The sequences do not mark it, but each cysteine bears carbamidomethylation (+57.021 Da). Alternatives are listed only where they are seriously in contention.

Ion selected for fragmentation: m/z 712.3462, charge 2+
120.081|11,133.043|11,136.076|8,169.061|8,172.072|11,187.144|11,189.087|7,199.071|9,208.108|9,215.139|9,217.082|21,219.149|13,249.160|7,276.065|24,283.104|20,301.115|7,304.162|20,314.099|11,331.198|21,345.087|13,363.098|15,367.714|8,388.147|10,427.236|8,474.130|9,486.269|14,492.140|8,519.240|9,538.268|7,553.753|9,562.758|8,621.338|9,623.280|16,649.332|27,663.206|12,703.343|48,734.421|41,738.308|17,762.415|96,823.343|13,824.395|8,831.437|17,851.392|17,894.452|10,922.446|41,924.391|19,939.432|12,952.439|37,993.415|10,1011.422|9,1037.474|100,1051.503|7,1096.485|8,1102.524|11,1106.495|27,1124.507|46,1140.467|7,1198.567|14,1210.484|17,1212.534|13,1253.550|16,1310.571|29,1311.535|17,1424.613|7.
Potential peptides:
1. QPFVTIDFGDER, probability 99%
Modifications: none; Chemical formula: C64H94N16O21; Calculated monoisotopic mass: 1422.6779 Da; Error: -0.1 ppm; Bonds covered: 7 of 11; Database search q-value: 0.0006; Measured neutral mass: 1422.678 Da; Order not fixed by the main ion series: Q1-P2, F8-D10, E11-R12
Interpreted peaks: 120.081 -> immonium F, 208.108 -> b_2-18, 304.162 -> y_2, 623.280 -> y_5, 703.343 -> p-18^2, 738.308 -> y_6, 851.392 -> y_7, 952.439 -> y_8, 1051.503 -> y_9, 1102.524 -> b_10-18, 1198.567 -> y_10

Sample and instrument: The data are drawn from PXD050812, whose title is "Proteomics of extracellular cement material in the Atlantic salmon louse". In terms of species, the sample is from Lepeophtheirus salmonis. Experimental condition: material: cement (egg string material); time: adult female; extract: SDS-PAGE gel band at 100 kDa. The protease here was trypsin. Note that the data were acquired on Orbitrap Eclipse with HCD fragmentation.